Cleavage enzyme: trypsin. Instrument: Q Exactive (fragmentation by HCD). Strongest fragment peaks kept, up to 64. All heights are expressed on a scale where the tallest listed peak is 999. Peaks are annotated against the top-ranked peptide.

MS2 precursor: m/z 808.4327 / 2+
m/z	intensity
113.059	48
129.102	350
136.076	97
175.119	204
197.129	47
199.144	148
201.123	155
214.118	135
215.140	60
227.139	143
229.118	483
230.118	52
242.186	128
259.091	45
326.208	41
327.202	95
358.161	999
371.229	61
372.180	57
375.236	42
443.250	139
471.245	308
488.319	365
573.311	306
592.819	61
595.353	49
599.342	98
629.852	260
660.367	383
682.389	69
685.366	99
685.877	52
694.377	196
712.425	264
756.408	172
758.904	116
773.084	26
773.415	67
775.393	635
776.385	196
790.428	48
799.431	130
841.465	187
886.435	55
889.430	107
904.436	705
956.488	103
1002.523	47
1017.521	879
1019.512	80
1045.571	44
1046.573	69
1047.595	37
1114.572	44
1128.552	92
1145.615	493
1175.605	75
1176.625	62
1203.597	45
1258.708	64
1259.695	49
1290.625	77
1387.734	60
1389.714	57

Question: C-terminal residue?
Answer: Arginine (R).

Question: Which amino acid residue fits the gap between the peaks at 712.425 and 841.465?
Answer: The step is 129.040; glutamate (E) has residue mass 129.043 and matches it.

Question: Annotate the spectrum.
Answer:
mz,ion
175.12,y1
201.12,a2
229.12,b2
242.19,int. IK
259.09,int. EE
358.16,b3
371.23,int. EIK
372.18,int. EEI
375.24,y3
443.25,a4
471.25,b4
488.32,y4
573.31,y10^2
599.34,b5
629.85,y11^2
660.37,y6
685.37,y12-H2O^2
694.38,y12^2
712.43,b6
758.90,y13^2
775.39,y7
799.43,precursor-H2O^2
841.47,b7
904.44,y8
956.49,b8
1017.52,y9
1145.62,y10
1258.71,y11
1387.73,y12

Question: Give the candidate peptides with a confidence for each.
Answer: VEEIKLEN(+0.98)GDISLR
Confidence: very high, 99%
Lower-ranked matches: none

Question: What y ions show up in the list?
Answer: y1, y3, y4, y6, y7, y8, y9, y10, y11, y12 and y13.